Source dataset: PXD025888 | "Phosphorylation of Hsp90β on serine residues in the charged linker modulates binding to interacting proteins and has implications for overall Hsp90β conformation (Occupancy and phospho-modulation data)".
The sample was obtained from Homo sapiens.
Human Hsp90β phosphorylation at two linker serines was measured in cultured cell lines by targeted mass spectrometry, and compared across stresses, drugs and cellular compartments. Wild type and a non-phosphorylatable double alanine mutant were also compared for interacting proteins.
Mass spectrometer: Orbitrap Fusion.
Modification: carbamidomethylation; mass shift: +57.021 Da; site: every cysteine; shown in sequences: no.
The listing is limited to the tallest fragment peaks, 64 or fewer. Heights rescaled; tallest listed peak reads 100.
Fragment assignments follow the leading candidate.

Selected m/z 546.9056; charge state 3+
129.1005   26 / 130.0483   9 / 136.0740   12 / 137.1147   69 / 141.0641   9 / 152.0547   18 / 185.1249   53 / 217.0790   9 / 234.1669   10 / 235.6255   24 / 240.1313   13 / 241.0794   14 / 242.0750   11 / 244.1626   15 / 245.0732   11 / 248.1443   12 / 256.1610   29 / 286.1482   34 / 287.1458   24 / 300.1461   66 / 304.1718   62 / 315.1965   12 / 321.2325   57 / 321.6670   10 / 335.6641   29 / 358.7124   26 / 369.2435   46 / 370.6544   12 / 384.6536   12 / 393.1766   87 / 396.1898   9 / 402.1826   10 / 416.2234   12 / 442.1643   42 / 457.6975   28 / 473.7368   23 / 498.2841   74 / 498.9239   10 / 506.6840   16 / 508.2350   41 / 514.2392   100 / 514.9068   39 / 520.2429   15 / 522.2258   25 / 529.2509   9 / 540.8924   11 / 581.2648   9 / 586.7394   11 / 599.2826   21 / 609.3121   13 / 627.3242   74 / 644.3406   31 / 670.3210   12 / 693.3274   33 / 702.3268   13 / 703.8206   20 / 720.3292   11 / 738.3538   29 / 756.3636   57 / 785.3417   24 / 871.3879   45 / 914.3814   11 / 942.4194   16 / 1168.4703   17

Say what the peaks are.
y1 +R[Label:13C(6)15N(4)] 185.1249, y2 +A 256.1610, y3 +L 369.2435, y4 +E 498.2841, y5 +E 627.3242, y6 +E 756.3636, y7 +D 871.3879, y8 +A 942.4194, b2 +HR[Label:13C(6)15N(4)] 304.1718, b6²⁺ 384.6536, b7²⁺ +D 442.1643, b8²⁺ +E 506.6840, y5-H2O 609.3121, y6-H2O 738.3538, y12-H3PO4²⁺ 702.3268, b2-NH3 287.1458, b4-H3PO4²⁺ 235.6255, b5-H3PO4 599.2826, b5-H3PO4²⁺ 300.1461, b6-H3PO4 670.3210, b6-H3PO4²⁺ 335.6641, b7-H3PO4 785.3417, b7-H3PO4²⁺ 393.1766, b8-H3PO4 914.3814, b8-H3PO4²⁺ 457.6975, b10-H3PO4²⁺ 586.7394, prec-H3PO4³⁺ 514.2392, prec-H2O³⁺ 540.8924, int(DE-CO) 217.0790, int(DE) 245.0732

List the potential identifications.
#1 HR[Label:13C(6)15N(4)]PS[Phospho]EADEEELAR[Label:13C(6)15N(4)]	99%

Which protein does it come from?
AP-3 complex subunit delta-1 (AP3D1, O14617), residues 655 to 667.

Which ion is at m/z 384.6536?
The ion at m/z 384.6536 is b6²⁺, corresponding to the first 6 residues (HRPSEA), charge 2+.

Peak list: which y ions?
y1, y2, y3, y4, y5, y6, y7 and y8.

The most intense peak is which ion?
The peak at m/z 514.2392 is the ion prec-H3PO4³⁺, which here means the whole peptide after loss of phosphoric acid.